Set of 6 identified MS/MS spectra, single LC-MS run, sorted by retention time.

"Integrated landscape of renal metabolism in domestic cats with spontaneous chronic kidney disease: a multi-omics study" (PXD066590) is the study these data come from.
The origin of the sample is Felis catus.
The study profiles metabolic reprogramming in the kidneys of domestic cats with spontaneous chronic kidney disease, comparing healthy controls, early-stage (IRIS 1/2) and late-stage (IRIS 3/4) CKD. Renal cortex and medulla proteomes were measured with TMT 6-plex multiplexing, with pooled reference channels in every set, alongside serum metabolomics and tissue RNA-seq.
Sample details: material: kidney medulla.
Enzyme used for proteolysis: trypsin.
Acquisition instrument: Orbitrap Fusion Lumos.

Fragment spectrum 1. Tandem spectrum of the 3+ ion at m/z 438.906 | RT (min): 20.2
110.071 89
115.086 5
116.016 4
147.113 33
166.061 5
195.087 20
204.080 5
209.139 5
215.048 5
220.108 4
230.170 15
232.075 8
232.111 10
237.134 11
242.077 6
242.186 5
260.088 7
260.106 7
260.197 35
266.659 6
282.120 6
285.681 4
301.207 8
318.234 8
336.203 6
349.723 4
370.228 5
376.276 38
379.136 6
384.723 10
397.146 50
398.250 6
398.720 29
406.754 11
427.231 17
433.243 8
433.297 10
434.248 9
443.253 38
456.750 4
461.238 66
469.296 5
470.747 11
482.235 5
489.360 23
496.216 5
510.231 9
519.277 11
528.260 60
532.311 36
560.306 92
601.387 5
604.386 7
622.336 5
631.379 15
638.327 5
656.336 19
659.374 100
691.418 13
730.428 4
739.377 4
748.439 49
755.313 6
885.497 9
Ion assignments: 376.276 = y1, 489.360 = y2, 604.386 = y3, 691.418 = y4, 748.439 = y5, 885.497 = y6, 443.253 = y6²⁺, 622.336 = y9²⁺, 232.075 = b2, 730.428 = y5-H2O, 434.248 = y6-H2O²⁺, 204.080 = a2, 242.077 = internal GSD-H2O, 260.088 = internal GSD, 282.120 = internal HGS, 336.203 = internal VVH, 397.146 = internal HGSD, 110.071 = immonium H, 230.170 = intact tag
Suggested sequence: AC[Carbamidomethyl]VVHGSDLK[TMT6plex] (99%)
Bonds covered: 8 of 9

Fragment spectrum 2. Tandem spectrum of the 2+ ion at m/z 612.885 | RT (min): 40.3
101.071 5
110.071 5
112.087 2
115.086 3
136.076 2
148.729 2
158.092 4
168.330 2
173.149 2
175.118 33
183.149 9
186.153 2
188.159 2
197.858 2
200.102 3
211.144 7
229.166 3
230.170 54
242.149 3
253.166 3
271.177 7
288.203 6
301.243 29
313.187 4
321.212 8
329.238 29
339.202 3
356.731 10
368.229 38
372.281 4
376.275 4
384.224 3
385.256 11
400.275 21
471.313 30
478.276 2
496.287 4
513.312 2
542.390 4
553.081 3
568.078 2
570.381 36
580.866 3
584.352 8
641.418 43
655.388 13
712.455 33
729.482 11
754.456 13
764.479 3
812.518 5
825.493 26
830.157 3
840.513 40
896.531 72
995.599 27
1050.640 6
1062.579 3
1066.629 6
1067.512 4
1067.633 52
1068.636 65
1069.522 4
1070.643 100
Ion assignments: 175.118 = y1, 288.203 = y2, 385.256 = y3, 513.312 = y4, 584.352 = y5, 655.388 = y6, 754.456 = y7, 825.493 = y8, 896.531 = y9, 329.238 = b1, 400.275 = b2, 471.313 = b3, 570.381 = b4, 641.418 = b5, 712.455 = b6, 840.513 = b7, 1050.640 = b9, 158.092 = y1-NH3, 271.177 = y2-NH3, 368.229 = y3-NH3, 496.287 = y4-NH3, 301.243 = a1, 372.281 = a2, 542.390 = a4, 812.518 = a7, 183.149 = internal PL-CO, 200.102 = internal AQ, 211.144 = internal PL, 242.149 = internal AAV, 313.187 = internal AAVA, 339.202 = internal QPL, 101.071 = immonium Q, 112.087 = immonium R-NH3, 230.170 = intact tag
Suggested sequence: [TMT6plex]-VAAVAAQPLR (99%)
Bonds covered: 9 of 9

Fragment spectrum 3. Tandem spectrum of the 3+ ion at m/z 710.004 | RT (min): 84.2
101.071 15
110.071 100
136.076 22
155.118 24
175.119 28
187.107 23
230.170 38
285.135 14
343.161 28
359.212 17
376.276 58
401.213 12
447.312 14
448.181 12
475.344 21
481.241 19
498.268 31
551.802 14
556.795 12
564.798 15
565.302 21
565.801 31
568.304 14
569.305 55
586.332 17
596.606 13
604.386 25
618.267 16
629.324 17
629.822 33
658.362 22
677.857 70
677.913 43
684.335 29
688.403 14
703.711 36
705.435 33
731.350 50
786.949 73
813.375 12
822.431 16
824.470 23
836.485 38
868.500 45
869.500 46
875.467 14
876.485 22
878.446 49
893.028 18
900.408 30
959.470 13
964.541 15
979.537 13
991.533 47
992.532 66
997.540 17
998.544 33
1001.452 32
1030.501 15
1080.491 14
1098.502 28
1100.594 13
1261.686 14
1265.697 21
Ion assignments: 175.119 = y1, 401.213 = y3, 498.268 = y4, 569.305 = y5, 684.335 = y6, 813.375 = y7, 900.408 = y8, 1001.452 = y9, 1098.502 = y10, 285.135 = b2, 618.267 = b5, 731.350 = b6, 959.470 = b8, 1030.501 = b9, 481.241 = y4-NH3, 1080.491 = y10-H2O, 110.071 = immonium H
Suggested sequence: FHDFALIDAPTSEDAPPER (99%)
Bonds covered: 13 of 18

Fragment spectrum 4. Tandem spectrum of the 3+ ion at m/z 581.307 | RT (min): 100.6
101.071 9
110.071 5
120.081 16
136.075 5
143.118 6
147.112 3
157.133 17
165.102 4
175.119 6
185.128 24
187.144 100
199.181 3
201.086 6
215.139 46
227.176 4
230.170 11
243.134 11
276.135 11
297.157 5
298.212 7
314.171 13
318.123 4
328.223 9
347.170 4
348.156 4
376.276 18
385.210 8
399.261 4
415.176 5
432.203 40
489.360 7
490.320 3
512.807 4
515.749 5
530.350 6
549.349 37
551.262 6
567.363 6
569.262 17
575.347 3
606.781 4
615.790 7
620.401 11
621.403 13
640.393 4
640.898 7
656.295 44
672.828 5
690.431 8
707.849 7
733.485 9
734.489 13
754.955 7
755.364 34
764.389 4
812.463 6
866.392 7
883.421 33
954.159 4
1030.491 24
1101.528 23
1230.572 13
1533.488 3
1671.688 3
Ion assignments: 175.119 = y1, 432.203 = y3, 569.262 = y4, 656.295 = y5, 755.364 = y6, 883.421 = y7, 1030.491 = y8, 515.749 = y8²⁺, 1101.528 = y9, 551.262 = y9²⁺, 1230.572 = y10, 615.790 = y10²⁺, 707.849 = y12²⁺, 764.389 = y13²⁺, 215.139 = b2, 328.223 = b3, 399.261 = b4, 318.123 = y2-NH3, 415.176 = y3-NH3, 866.392 = y7-NH3, 606.781 = y10-H2O²⁺, 187.144 = a2, 157.133 = internal LA-CO, 185.128 = internal LA, 199.181 = internal LL-CO, 201.086 = internal EA, 227.176 = internal LL, 243.134 = internal LE, 276.135 = internal FQ, 298.212 = internal LLA, 314.171 = internal ALE, 347.170 = internal AFQ, 348.156 = internal EAF, 385.210 = internal ALEA, 101.071 = immonium Q, 110.071 = immonium H, 120.081 = immonium F
Suggested sequence: TLLALEAFQVSHPC[Carbamidomethyl]R (99%)
Bonds covered: 12 of 14

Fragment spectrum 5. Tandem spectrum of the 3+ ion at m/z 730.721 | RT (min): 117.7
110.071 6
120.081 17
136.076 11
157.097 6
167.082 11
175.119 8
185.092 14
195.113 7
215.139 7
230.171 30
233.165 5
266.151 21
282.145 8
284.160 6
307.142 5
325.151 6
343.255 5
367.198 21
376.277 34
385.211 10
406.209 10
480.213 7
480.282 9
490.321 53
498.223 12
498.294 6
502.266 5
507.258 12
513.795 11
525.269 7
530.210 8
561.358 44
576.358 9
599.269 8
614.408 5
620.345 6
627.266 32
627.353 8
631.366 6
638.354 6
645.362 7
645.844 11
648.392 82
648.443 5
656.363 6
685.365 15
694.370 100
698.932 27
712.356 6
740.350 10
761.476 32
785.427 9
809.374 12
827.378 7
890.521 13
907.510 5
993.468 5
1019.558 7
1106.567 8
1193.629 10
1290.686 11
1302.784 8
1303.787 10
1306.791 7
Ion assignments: 376.277 = y1, 490.321 = y2, 561.358 = y3, 648.392 = y4, 761.476 = y5, 890.521 = y6, 1019.558 = y7, 1193.629 = y9, 1290.686 = y10, 645.844 = y10²⁺, 694.370 = y11²⁺, 656.363 = b7, 631.366 = y4-NH3, 685.365 = y11-H2O²⁺, 325.151 = b4-H2O, 525.269 = b6-H2O, 638.354 = b7-H2O, 785.427 = b8-H2O, 157.097 = internal PS-CO, 167.082 = internal PS-H2O, 185.092 = internal PS, 195.113 = internal PP, 215.139 = internal TL, 266.151 = internal PSV-H2O, 282.145 = internal PPS, 284.160 = internal PSV, 385.211 = internal PSVT, 498.223 = internal PPSSE, 498.294 = internal PSVTL, 530.210 = internal PSSEE, 627.266 = internal PPSSEE, 645.362 = internal PSVTLF, 120.081 = immonium F, 230.171 = intact tag
Suggested sequence: SAPSVTLFPPSSEELSANK[TMT6plex] (98%)
Bonds covered: 11 of 18

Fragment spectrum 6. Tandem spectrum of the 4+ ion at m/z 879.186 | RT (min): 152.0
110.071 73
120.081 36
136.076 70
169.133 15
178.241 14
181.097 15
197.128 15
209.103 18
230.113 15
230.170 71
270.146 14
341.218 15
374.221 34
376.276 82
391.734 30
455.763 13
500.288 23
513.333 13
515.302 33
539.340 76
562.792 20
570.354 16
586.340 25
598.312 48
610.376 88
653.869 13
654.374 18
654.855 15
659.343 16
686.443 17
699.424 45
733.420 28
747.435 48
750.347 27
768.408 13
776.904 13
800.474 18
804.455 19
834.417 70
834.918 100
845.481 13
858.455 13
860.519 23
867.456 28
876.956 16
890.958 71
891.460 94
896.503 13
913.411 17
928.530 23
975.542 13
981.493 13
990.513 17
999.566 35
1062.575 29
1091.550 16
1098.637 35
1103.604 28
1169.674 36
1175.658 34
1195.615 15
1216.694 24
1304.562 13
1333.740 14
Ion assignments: 376.276 = y1, 513.333 = y2, 570.354 = y3, 733.420 = y4, 804.455 = y5, 1103.604 = y8, 1216.694 = y9, 750.347 = b4, 913.411 = b5, 110.071 = immonium H, 120.081 = immonium F, 136.076 = immonium Y, 230.170 = intact tag
Suggested sequence: [TMT6plex]-MTQC[Carbamidomethyl]YFEGGYQETPVYLLGELAYGHK[TMT6plex] picked at isotope +1 (85%)
Bonds covered: 9 of 25